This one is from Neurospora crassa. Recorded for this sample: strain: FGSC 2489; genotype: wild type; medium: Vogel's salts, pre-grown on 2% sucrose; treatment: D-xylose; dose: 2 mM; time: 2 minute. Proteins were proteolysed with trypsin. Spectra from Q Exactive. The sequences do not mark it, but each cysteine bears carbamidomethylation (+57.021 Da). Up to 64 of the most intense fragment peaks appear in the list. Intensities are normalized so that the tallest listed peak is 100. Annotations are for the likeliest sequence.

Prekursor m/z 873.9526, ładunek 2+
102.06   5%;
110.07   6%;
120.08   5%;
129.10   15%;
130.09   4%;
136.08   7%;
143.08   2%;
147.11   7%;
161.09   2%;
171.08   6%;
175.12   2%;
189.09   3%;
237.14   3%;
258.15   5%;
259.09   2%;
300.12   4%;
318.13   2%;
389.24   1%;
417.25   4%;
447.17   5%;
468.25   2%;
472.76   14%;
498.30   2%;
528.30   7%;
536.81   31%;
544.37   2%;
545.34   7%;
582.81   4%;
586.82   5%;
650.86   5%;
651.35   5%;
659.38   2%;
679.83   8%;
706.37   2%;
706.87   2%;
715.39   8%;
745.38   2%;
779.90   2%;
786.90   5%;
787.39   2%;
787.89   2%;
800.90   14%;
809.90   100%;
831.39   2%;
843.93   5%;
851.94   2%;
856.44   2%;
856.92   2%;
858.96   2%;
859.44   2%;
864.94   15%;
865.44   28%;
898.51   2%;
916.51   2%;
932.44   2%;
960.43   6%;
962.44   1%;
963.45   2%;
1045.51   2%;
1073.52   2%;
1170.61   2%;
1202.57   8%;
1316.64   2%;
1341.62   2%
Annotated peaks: 536.81 = y8(2+); 865.44 = precursor-NH3(2+); 129.10 = y1-H2O; 864.94 = precursor-H2O(2+); 800.90 = b13(2+); 679.83 = b11(2+); 1202.57 = b10; 715.39 = y11(2+); 528.30 = y4-NH3; 545.34 = y4; 147.11 = y1; 960.43 = b8; 171.08 = b2-H2O; 447.17 = b4; 102.06 = immonium E; 258.15 = y2-H2O; 650.86 = y10(2+); 300.12 = b3-H2O; 130.09 = y1-NH3; 189.09 = b2; 706.87 = y11-NH3(2+); 932.44 = a8; 1341.62 = b11-NH3; 706.37 = y11-H2O(2+); 1170.61 = y9-NH3; 831.39 = b7; 259.09 = internal-EE; 161.09 = a2; 779.90 = y12(2+); 1073.52 = b9; 318.13 = b3; 898.51 = y7-H2O; 916.51 = y7; 389.24 = y3
Putative peptide: STEELDREIERLEK (high)
Chemical formula: C72H123N21O29